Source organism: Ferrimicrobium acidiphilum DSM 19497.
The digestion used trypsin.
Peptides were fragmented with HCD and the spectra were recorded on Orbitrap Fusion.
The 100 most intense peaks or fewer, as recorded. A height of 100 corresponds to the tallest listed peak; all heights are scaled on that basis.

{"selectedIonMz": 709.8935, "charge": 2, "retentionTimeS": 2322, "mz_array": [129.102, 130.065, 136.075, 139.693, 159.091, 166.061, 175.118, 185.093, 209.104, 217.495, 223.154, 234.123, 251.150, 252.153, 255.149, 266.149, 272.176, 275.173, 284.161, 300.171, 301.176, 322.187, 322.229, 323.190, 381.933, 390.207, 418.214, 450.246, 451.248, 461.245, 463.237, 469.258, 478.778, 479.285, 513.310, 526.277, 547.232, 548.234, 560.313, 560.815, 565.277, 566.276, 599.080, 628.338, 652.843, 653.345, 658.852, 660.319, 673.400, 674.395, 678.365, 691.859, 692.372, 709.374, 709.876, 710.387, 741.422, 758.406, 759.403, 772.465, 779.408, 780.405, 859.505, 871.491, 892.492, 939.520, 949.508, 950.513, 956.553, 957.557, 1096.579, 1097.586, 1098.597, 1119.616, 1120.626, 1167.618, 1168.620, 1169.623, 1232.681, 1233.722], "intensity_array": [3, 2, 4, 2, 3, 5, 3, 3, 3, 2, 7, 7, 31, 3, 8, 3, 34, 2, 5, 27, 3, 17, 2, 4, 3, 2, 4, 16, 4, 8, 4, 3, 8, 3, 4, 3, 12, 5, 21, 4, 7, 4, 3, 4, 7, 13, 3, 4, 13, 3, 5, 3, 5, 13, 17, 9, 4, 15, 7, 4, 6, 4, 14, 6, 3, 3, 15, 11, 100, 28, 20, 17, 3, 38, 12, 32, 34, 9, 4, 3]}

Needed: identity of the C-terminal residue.
Arginine, written R.

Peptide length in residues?
12 residues long.

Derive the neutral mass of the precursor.
1417.772 Da; that is (m/z − 1.00728) times 2.

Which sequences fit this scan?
{"WLYPSVIVASQR": "99%"}

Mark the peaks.
175.118 = y1+ +R | 390.207 = y3+ +SQ | 461.245 = y4+ +A | 560.313 = y5+ +V | 673.400 = y6+ +I | 772.465 = y7+ +V | 859.505 = y8+ +S | 956.553 = y9+ +P | 478.778 = y9++ | 1119.616 = y10+ +Y | 1232.681 = y11+ +L | 300.171 = b2+ +WL | 463.237 = b3+ +Y | 939.520 = y9-NH3+ | 272.176 = a2+ | 185.093 = int(PS) | 266.149 = int(PSV-H2O) | 284.161 = int(PSV) | 136.075 = Y immonium | 159.091 = W immonium | 301.176 = b2+ iso1 | 479.285 = y9++ iso1 | 957.557 = y9+ iso1 | 1120.626 = y10+ iso1

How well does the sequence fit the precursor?
From the calculated m/z, 709.8932, an error of +0.5 ppm follows.

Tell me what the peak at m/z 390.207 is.
The ion y3+ gives the peak at m/z 390.207; it corresponds to the last 3 residues (SQR), charge 1+.

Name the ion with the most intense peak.
The ion y9+ gives the peak at m/z 956.553; it corresponds to the last 9 residues (PSVIVASQR), charge 1+.

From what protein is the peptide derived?
Phosphoribosylglycinamide formyltransferase (purN, A0A0D8FTW5), residues 174 to 185.